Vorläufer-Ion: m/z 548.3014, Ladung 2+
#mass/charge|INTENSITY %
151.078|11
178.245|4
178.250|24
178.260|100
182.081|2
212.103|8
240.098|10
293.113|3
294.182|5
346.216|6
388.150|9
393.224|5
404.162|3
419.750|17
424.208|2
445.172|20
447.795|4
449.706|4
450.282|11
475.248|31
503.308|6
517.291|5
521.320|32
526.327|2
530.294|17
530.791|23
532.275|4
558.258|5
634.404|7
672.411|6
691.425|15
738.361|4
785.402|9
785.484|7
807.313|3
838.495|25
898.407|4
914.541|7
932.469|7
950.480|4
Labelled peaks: b2-18 240.10; y2 294.18; y6^2 346.22; b3-17 388.15; y7^2 419.75; b4-17 445.17; y3 450.28; b8^2 475.25; y4-18 503.31; y4 521.32; b5-17 558.26; y5 634.40; y6 691.43; b7-17 785.40; y7 838.50; b8-17 932.47
Proposed peptide: QEFGLARFK
Conf.: 99%
Mods: none | Formula: C51H78N14O13 | Calculated mass: 1094.5873 Da | Matched intensity: 46% | Bonds covered: 7 of 8 | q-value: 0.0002 | Source protein: PRELI domain-containing protein 1, mitochondrial (PRELID1, Q9Y255) | Protein positions: 144-152 | Species: Homo sapiens | Observed mass: 1094.588 Da | Stretches of unproven order: Q1-E2

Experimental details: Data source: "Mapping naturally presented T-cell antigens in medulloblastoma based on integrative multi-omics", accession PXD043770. The material is from Homo sapiens. Immunopeptidomics atlas of medulloblastoma: HLA class I and class II peptides were immunoprecipitated from tumors of patients and sequenced by LC-MS/MS to find tumor-associated antigens, compared against a benign immunopeptidome database and integrated with transcriptomic and epigenetic data. Each tumor gives HLA class I and, for some, class II eluates, often with repeated injections. The samples were not digested with a protease. Fragment spectra were generated by CID and measured on Orbitrap Fusion Lumos.